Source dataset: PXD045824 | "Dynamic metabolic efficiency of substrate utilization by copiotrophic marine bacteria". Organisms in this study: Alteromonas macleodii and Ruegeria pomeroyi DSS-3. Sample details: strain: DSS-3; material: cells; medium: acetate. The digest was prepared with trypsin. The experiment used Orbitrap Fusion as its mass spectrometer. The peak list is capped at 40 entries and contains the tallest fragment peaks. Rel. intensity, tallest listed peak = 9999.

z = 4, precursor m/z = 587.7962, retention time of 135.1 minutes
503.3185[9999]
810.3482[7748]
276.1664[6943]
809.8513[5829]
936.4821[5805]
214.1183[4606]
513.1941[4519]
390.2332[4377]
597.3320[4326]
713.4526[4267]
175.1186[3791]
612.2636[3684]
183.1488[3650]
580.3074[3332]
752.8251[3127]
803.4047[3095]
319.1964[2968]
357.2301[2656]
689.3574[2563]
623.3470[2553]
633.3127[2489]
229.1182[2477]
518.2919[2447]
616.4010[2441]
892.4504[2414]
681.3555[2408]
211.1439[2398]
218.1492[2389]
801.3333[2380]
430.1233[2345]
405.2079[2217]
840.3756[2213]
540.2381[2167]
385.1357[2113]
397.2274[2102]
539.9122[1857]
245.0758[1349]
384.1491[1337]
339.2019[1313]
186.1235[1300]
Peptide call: QSADEVLDLLGVENNPILATAK, carrying a calcium ion in place of two protons (+37.947 Da) at an undetermined site
Conf.: toss-up, 40%
Competing matches: none in contention
Measured neutral mass: 2347.156 Da
Fragment ions:
503.3185[9999] <y5>
810.3482[7748] <unassigned>
276.1664[6943] <unassigned>
809.8513[5829] <unassigned>
936.4821[5805] <unassigned>
214.1183[4606] <unassigned>
513.1941[4519] <b5-H2O>
390.2332[4377] <y4>
597.3320[4326] <unassigned>
713.4526[4267] <y7>
175.1186[3791] <unassigned>
612.2636[3684] <b6-H2O>
183.1488[3650] <unassigned>
580.3074[3332] <unassigned>
752.8251[3127] <unassigned>
803.4047[3095] <y15(2+)>
319.1964[2968] <y3>
357.2301[2656] <y7(2+)>
689.3574[2563] <y13(2+)>
623.3470[2553] <unassigned>
633.3127[2489] <unassigned>
229.1182[2477] <unassigned>
518.2919[2447] <unassigned>
616.4010[2441] <y6>
892.4504[2414] <unassigned>
681.3555[2408] <unassigned>
211.1439[2398] <unassigned>
218.1492[2389] <y2>
801.3333[2380] <unassigned>
430.1233[2345] <unassigned>
405.2079[2217] <unassigned>
840.3756[2213] <b8-H2O>
540.2381[2167] <unassigned>
385.1357[2113] <b4-NH3>
397.2274[2102] <unassigned>
539.9122[1857] <unassigned>
245.0758[1349] <unassigned>
384.1491[1337] <b4-H2O>
339.2019[1313] <unassigned>
186.1235[1300] <unassigned>